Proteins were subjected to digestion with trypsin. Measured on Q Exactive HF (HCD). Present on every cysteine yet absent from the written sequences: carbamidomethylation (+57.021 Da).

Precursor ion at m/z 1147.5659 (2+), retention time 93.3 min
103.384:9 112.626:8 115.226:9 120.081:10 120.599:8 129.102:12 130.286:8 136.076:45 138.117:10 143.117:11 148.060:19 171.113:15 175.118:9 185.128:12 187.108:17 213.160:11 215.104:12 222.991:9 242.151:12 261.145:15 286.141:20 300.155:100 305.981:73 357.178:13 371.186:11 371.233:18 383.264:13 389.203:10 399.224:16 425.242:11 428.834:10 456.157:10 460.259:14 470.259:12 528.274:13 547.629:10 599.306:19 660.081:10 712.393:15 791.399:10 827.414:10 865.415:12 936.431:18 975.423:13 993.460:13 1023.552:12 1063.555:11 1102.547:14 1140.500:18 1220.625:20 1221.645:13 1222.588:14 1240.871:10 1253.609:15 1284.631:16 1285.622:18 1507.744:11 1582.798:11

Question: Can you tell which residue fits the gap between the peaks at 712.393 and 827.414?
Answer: The residue matching the gap of 115.021 is aspartate (D), residue mass 115.027.

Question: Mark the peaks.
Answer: y1+ 148.060 | y2+ 261.145 | y4+ 389.203 | y10+ 1140.500 | b2+ 185.128 | b3+ 300.155 | b4+ 399.224 | b5+ 470.259 | b6+ 599.306 | b7+ 712.393 | b8+ 827.414 | y4-H2O+ 371.186 | b10-H2O+ 1023.552 | internal AGL 242.151 | internal ADV 286.141 | internal ADVA 357.178 | immonium Y 136.076

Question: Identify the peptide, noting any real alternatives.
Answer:
* LADVAELDTLLSDKEYEAGLE (0.99)

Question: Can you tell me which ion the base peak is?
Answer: m/z 300.155 is assigned as b3+, that is, the first 3 residues (LAD), charge 1+.

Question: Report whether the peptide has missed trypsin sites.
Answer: Yes, 1; the enzyme did not cut after K14.